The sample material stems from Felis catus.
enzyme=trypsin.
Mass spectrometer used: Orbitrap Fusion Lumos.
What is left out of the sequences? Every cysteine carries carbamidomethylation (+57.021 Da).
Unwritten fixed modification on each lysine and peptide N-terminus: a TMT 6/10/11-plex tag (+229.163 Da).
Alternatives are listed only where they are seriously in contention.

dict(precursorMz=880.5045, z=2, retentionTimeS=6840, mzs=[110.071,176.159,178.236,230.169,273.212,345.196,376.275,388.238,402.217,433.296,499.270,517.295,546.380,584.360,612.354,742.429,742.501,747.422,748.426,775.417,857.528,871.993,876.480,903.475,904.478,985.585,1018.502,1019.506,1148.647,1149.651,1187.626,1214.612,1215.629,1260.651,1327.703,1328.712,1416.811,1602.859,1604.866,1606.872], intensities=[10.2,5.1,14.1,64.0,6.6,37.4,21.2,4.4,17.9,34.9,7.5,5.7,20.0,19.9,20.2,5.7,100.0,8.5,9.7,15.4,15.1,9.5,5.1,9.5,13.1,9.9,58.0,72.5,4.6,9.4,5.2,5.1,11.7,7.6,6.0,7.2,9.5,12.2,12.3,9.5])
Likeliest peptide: DGPLYQDPVLGK
Chance of being right: 99%
Mods: only the fixed ones
Precursor error: +1.3 ppm
Intensity explained: 78%
Bond coverage: 10 of 11
From protein: Cubilin (CUBN, A0ABI7YTC7)
Residues: 649-660
Protein's organism: Felis catus
Observed mass: 1758.994 Da
Order taken from the database: P8-V9
Labelled peaks: 376.275 is y1; 433.296 is y2; 546.380 is y3; 742.501 is y5; 857.528 is y6; 985.585 is y7; 1148.647 is y8; 345.196 is b1; 402.217 is b2; 499.270 is b3; 612.354 is b4; 775.417 is b5; 903.475 is b6; 1018.502 is b7; 1214.612 is b9; 1327.703 is b10; 584.360 is a4; 747.422 is a5; 871.993 is parent-NH3++; 230.169 is tag ion; 1019.506 is b7 M+1; 1328.712 is b10 M+1